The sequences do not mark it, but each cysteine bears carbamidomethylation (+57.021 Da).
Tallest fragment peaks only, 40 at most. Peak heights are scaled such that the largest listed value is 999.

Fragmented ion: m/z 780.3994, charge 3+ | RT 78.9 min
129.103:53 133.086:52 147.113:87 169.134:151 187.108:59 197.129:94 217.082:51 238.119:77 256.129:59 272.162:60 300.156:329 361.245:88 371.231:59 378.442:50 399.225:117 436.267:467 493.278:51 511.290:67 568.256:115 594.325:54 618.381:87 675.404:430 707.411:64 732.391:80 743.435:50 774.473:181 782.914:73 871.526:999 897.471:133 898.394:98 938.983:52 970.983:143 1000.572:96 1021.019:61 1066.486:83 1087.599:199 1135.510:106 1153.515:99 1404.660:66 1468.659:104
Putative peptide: none found
Observed mass: 2338.176 Da

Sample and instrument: Species sampled: Homo sapiens. Recorded for this sample: strain: NCI-H1975; material: cell lysate immunoprecipitate; extract: anti-V5 immunoprecipitation, in-gel digest. The sample was digested using trypsin. The fragments were produced by HCD.